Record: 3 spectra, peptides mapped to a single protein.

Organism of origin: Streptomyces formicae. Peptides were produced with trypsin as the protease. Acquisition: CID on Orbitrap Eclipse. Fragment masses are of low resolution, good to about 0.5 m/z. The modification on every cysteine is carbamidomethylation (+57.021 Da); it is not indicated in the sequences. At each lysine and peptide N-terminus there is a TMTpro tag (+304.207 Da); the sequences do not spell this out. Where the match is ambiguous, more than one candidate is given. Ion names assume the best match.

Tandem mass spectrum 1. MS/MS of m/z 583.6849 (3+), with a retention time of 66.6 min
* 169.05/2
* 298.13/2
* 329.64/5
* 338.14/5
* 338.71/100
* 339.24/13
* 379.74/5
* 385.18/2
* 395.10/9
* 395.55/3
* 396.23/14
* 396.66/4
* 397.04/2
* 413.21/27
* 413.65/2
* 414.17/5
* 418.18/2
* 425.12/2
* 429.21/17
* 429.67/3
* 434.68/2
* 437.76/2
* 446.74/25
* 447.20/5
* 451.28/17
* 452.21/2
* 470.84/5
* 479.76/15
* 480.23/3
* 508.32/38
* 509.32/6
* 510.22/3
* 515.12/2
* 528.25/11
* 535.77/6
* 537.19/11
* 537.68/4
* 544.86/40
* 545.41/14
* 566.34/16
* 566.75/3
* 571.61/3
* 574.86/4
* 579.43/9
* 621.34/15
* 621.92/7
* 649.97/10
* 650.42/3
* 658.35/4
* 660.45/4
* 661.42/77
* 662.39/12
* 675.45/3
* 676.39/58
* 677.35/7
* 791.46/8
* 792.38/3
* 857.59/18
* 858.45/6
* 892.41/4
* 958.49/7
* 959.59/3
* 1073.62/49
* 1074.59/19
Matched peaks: 451.28 [y1], 508.32 [y2], 579.43 [y3], 676.39 [y4], 338.71 [y4^2], 791.46 [y5], 396.23 [y5^2], 892.41 [y6], 446.74 [y6^2], 544.86 [y8^2], 418.18 [b1], 661.42 [b4], 857.59 [b6], 429.21 [b6^2], 958.49 [b7], 479.76 [b7^2], 1073.62 [b8], 537.19 [b8^2], 621.34 [b10^2], 649.97 [b11^2], 437.76 [y6-18^2], 470.84 [b7-18^2], 528.25 [b8-18^2], 452.21 [y1 13C], 509.32 [y2 13C], 662.39 [b4 13C], 677.35 [y4 13C], 792.38 [y5 13C], 858.45 [b6 13C], 959.59 [b7 13C], 1074.59 [b8 13C]
Plausible peptides:
  ISGVPVTDPAGK, 0.99

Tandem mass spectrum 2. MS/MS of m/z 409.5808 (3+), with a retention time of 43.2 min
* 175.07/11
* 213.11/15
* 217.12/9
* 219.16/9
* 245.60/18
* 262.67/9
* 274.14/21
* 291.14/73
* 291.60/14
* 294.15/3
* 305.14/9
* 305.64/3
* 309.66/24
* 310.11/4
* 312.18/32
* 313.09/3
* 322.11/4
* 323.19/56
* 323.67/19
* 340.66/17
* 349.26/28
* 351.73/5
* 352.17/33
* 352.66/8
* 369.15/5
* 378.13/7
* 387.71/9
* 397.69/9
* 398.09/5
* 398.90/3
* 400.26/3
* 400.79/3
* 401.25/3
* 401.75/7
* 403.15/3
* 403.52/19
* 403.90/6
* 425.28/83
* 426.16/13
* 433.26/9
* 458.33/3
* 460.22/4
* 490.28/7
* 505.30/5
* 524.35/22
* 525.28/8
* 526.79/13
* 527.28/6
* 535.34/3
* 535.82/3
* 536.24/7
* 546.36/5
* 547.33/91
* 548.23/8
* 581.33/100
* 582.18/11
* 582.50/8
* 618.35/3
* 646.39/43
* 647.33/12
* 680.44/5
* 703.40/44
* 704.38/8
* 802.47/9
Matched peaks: 175.07 [y1], 312.18 [y2], 425.28 [y3], 213.11 [y3^2], 524.35 [y4], 262.67 [y4^2], 581.33 [y5], 291.14 [y5^2], 680.44 [y6], 340.66 [y6^2], 369.15 [y7^2], 397.69 [y8^2], 433.26 [b1], 490.28 [b2], 547.33 [b3], 646.39 [b4], 323.67 [b4^2], 703.40 [b5], 352.17 [b5^2], 802.47 [b6], 401.75 [b6^2], 458.33 [b7^2], 526.79 [b8^2], 294.15 [y2-18], 426.16 [y3 13C], 525.28 [y4 13C], 548.23 [b3 13C], 582.18 [y5 13C], 647.33 [b4 13C], 704.38 [b5 13C]
Plausible peptides:
  QGGVGVLHR, 0.99

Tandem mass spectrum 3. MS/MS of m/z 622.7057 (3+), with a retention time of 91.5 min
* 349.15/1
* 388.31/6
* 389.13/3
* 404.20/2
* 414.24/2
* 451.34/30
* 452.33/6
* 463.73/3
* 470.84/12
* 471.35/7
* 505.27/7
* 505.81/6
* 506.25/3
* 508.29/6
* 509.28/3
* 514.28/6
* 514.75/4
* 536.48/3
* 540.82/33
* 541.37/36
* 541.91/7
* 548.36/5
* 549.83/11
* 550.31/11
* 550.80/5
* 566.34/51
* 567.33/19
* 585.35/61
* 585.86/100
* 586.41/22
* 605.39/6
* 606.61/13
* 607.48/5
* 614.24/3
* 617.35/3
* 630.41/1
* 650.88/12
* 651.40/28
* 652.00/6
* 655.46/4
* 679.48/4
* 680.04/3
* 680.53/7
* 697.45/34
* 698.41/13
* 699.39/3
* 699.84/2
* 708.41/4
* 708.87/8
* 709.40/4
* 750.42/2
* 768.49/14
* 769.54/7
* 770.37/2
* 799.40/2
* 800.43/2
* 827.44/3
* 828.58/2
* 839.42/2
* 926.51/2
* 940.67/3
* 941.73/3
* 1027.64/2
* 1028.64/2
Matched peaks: 451.34 [y1], 566.34 [y2], 697.45 [y3], 768.49 [y4], 839.42 [y5], 926.51 [y6], 617.35 [b3], 827.44 [b5], 940.67 [b6], 470.84 [b6^2], 1027.64 [b7], 550.31 [b8^2], 585.86 [b9^2], 650.88 [b10^2], 548.36 [y2-18], 679.48 [y3-18], 540.82 [b8-18^2], 452.33 [y1 13C], 567.33 [y2 13C], 698.41 [y3 13C], 769.54 [y4 13C]
Plausible peptides:
  VNVPLLSAAMDK, 0.99

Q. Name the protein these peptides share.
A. Inosine-5'-monophosphate dehydrogenase (guaB, A0A291QED6).

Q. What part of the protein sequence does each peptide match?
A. VNVPLLSAAMDK (48-59), QGGVGVLHR (72-80), ISGVPVTDPAGK (126-137).

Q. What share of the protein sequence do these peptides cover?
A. The peptides include 33 of the 502 residues of the protein (7%).